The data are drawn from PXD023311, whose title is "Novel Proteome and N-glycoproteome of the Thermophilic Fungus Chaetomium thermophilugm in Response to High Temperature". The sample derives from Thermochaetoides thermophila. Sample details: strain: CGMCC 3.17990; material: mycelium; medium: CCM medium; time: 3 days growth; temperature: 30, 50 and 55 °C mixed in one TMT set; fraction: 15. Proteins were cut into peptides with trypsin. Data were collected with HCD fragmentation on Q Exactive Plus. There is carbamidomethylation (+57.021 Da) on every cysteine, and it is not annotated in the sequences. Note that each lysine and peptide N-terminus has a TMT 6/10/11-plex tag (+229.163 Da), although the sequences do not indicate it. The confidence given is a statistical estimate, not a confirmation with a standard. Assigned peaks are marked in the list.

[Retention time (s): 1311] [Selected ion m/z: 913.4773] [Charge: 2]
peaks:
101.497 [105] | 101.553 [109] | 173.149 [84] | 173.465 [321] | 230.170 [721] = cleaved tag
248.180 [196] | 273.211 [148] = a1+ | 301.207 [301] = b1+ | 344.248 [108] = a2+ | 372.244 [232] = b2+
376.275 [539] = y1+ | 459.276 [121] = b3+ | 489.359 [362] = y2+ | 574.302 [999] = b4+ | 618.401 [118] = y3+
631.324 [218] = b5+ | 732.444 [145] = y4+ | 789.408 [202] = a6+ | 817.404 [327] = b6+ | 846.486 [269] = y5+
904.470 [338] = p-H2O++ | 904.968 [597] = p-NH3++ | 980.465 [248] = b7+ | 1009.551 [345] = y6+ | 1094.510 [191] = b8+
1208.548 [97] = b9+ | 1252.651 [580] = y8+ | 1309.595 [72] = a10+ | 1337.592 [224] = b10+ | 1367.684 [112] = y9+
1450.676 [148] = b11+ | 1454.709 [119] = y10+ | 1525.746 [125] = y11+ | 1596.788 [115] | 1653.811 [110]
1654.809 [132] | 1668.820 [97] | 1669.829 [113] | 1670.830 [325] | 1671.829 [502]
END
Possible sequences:
#1 AASDGWYNNELK, 99%
Monoisotopic mass: 1824.9412 Da
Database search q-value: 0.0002
Residues the ladder does not order: none